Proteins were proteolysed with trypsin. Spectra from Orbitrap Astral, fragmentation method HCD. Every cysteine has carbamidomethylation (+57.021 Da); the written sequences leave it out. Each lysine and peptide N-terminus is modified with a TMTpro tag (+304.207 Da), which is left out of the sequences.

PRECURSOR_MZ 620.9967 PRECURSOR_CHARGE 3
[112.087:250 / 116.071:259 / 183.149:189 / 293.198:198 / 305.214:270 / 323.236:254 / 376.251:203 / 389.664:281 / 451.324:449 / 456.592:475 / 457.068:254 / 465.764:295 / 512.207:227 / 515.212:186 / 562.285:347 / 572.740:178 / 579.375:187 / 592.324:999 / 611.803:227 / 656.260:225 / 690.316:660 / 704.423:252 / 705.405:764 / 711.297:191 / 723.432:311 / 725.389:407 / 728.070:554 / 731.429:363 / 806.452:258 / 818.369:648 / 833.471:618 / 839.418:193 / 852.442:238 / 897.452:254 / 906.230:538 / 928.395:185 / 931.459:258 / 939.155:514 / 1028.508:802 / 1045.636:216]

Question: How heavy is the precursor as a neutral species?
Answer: With 1.00728 as the proton mass, (m/z − 1.00728) × 3 = 1859.968 Da.

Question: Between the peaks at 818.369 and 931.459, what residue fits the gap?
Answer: For a gap of 113.090, the match is leucine or isoleucine (L/I), with residue mass 113.084.

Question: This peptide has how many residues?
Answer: The peptide has 14 residues.

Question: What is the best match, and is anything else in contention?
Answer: ASEIQPLQGTNENR
Posterior probability: 99%

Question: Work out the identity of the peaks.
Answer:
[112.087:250 imm. R-NH3 / 116.071:259 unassigned / 183.149:189 unassigned / 293.198:198 unassigned / 305.214:270 intact tag / 323.236:254 unassigned / 376.251:203 b1 / 389.664:281 unassigned / 451.324:449 unassigned / 456.592:475 unassigned / 457.068:254 unassigned / 465.764:295 unassigned / 512.207:227 unassigned / 515.212:186 y4-NH3 / 562.285:347 unassigned / 572.740:178 unassigned / 579.375:187 unassigned / 592.324:999 b3 / 611.803:227 unassigned / 656.260:225 unassigned / 690.316:660 y6 / 704.423:252 unassigned / 705.405:764 b4 / 711.297:191 unassigned / 723.432:311 unassigned / 725.389:407 unassigned / 728.070:554 unassigned / 731.429:363 unassigned / 806.452:258 unassigned / 818.369:648 y7 / 833.471:618 b5 / 839.418:193 unassigned / 852.442:238 unassigned / 897.452:254 unassigned / 906.230:538 unassigned / 928.395:185 unassigned / 931.459:258 y8 / 939.155:514 unassigned / 1028.508:802 y9 / 1045.636:216 unassigned]

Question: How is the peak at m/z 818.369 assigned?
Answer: m/z 818.369 is y7: the last 7 residues (QGTNENR), charge 1+.

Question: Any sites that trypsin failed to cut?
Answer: No site was missed.